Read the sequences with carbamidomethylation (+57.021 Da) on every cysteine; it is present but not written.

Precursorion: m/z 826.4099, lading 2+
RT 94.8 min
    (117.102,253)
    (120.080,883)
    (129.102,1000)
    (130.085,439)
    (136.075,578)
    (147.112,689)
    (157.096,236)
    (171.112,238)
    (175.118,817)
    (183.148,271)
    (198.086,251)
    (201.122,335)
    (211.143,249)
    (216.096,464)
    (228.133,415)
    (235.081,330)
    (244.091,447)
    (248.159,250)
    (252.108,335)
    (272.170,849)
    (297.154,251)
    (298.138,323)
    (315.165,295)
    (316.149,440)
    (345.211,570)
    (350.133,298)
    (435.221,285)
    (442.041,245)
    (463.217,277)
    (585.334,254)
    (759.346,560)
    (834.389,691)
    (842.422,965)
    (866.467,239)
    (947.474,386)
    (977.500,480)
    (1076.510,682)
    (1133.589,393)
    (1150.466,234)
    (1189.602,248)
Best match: LSDFLELSNQSAAEK [0.99]
Chemical formula: C71H114N18O27 | Error: -2.9 ppm | Explained intensity: 43% | Cleavages seen: 7 of 14 | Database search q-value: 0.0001 | Source protein: RING-type E3 ubiquitin transferase (ttc3, A0A671ULK9) | Residues: 1444-1458 | Stretches of unproven order: L1-S2, S8-E14
Peaks accounted for: 147.112 y1, 834.389 y8, 947.474 y9, 1076.510 y10, 1189.602 y11, 201.122 b2, 316.149 b3, 463.217 b4, 129.102 y1-18, 130.085 y1-17, 298.138 b3-18, 435.221 a4, 297.154 int(LSN-18), 315.165 int(LSN), 350.133 int(SDF), 120.080 imm F

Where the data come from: The sample is from Sparus aurata. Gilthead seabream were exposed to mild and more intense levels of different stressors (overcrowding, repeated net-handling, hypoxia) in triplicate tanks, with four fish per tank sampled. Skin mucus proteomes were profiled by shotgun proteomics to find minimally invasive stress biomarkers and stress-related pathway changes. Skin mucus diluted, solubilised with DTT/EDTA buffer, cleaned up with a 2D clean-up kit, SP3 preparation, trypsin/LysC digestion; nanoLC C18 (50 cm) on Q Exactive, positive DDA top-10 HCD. Conditions of this sample: material: skin mucus; treatment: hypoxia. The proteins had been digested by trypsin. MS instrument: Q Exactive.